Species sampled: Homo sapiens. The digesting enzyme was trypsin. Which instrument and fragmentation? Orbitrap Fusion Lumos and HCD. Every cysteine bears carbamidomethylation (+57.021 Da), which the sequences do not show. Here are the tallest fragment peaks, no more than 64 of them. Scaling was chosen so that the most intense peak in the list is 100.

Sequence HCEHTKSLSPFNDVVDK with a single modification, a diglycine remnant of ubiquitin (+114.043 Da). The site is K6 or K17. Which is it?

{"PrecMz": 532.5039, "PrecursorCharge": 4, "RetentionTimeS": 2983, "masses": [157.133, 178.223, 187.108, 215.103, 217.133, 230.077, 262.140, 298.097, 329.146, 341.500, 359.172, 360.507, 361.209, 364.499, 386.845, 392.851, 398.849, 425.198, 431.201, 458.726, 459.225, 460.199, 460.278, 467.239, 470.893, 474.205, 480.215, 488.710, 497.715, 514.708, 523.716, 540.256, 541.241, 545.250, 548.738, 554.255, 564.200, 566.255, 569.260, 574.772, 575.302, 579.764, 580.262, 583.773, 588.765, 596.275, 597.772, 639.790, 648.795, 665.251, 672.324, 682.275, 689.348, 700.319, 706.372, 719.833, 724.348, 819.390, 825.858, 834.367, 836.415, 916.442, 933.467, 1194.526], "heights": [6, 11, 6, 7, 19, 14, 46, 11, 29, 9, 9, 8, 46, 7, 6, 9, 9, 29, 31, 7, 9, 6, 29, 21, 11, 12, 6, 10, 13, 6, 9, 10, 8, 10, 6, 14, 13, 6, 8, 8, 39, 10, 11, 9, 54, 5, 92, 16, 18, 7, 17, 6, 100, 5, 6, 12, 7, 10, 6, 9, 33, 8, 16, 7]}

Placement on K6 fits y2+ at 262.140, y3+ at 361.209 and b9++ at 597.772; placement on K17 does not. Localized to K6: HCEHTK[GG]SLSPFNDVVDK.

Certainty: 99%
Ions assigned: 689.35: y6+ | 597.77: b9++ | 588.77: b9-H2O++ | 361.21: y3+ | 262.14: y2+ | 575.30: y5+ | 836.42: y7+ | 431.20: b10+++ | 460.28: y4+ | 329.15: internal-NDV | 467.24: y8++ | 672.32: y6-NH3+ | 933.47: y8+ | 230.08: internal-ND | 554.26: b8++ | 497.72: b7++ | 564.20: b4+ | 719.83: b11++ | 298.10: b2+ | 819.39: y7-NH3+ | 488.71: b7-H2O++ | 545.25: b8-H2O++ | 834.37: b13++ | 359.17: internal-PFN | 398.85: b9+++ | 916.44: y8-NH3+ | 458.73: y8-NH3++ | 1194.53: b9+ | 215.10: internal-DV | 665.25: b5+ | 187.11: internal-DV-CO | 825.86: b13-NH3++